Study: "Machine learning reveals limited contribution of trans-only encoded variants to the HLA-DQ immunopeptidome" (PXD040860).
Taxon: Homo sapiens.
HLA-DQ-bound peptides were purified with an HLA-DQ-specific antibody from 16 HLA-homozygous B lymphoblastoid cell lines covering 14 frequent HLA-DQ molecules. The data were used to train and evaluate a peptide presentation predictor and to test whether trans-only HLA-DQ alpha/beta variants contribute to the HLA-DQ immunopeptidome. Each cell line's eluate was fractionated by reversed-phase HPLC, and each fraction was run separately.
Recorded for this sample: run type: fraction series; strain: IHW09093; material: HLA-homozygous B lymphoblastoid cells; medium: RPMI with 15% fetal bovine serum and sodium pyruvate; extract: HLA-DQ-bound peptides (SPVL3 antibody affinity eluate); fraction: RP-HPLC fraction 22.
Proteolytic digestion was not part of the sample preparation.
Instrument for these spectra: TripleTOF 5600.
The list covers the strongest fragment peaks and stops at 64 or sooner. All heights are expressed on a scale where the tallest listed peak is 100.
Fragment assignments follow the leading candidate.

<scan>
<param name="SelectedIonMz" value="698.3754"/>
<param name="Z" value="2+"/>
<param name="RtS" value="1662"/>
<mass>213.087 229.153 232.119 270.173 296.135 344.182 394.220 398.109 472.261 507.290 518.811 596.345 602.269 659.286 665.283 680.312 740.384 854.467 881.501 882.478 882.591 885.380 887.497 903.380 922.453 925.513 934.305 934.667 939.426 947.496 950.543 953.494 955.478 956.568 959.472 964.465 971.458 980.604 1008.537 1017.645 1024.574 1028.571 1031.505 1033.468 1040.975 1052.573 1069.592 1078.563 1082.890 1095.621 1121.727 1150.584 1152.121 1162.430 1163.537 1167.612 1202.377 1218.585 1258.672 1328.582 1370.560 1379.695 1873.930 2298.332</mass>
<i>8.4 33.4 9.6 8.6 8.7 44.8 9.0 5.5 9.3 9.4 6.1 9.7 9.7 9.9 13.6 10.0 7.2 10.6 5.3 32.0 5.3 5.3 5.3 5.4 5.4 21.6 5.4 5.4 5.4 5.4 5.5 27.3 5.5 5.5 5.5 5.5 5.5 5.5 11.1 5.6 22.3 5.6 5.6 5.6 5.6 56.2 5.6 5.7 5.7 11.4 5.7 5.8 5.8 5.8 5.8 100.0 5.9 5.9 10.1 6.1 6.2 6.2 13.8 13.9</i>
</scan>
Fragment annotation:
m/z 213.087: internal DP
m/z 229.153: y2
m/z 344.182: y3
m/z 854.467: a8
m/z 882.478: b8
m/z 925.513: a9
m/z 953.494: b9
m/z 1024.574: a10
m/z 1052.573: b10
m/z 1150.584: b11-NH3
m/z 1167.612: b11
Likeliest peptide: DLREPASIAVDPL (prob. 0.75); alternatively DRLEPASIAVDPL (prob. 0.15)
These differ by one swap of neighbours.
Measured neutral mass: 1394.736 Da